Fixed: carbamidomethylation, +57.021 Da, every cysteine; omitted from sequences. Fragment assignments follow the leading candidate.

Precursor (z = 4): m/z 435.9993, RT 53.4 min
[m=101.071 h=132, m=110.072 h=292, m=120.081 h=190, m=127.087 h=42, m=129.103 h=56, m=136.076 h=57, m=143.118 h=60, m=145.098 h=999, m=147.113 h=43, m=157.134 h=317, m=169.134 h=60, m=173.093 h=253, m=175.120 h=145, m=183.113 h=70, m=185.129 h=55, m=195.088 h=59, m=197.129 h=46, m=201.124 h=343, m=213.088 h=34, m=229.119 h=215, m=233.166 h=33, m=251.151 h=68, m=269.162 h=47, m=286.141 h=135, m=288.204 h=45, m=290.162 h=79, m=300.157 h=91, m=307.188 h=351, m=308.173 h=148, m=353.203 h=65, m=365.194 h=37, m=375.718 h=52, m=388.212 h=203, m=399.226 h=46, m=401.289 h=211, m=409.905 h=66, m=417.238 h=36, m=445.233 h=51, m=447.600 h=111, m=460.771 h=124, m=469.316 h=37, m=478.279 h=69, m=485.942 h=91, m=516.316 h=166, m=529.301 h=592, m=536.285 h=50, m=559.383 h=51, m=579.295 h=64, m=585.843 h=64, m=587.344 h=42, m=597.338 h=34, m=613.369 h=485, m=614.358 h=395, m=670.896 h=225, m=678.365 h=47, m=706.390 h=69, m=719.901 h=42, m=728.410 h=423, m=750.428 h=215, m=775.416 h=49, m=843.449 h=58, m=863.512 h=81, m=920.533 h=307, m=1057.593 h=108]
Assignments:
y1 +R 175.12
y2 +I 288.20
y3 +L 401.29
y4 +D 516.32
y5 +P 613.37
y5(2+) 307.19
y6 +H 750.43
y6(2+) 375.72
y7 +L 863.51
y8 +G 920.53
y8(2+) 460.77
y9 +H 1057.59
y9(2+) 529.30
y9(3+) 353.20
y10(2+) +I 585.84
y11(2+) +G 614.36
y11(3+) 409.91
y12(2+) +L 670.90
y12(3+) 447.60
y13(2+) +D 728.41
y13(3+) 485.94
b2 +TA 173.09
y13-NH3(2+) 719.90
a2 145.10
int(AI-CO) 157.13
int(AI) 185.13
int(HG) 195.09
int(ID-CO) 201.12
int(PD) 213.09
int(ID) 229.12
int(IH) 251.15
int(DLG) 286.14
int(AID) 300.16
int(GIH) 308.17
int(GIHG) 365.19
int(IDLG) 399.23
int(HGLH) 445.23
imm(H) 110.07
Peptide: TAIDLGIHGLHPDLIR (firm)
Calculated monoisotopic mass: 1739.9683 Da
Error: -0.1 ppm
Intensity explained: 81%
Bonds covered: 14 of 15
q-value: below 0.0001
Observed mass: 1739.968 Da
Residues the ladder does not order: T1-A2

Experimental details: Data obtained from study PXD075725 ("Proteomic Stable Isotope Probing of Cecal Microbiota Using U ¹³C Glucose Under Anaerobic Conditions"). Sample details: organism: mouse cecal microbiota; treatment: 100% U-13C glucose labelling; medium: deoxygenated M9 medium with 0.3 g/L sodium thioglycolate; setting: anaerobic incubation. Cleavage enzyme: trypsin. Acquisition details: instrument Orbitrap Fusion Lumos, fragmentation HCD.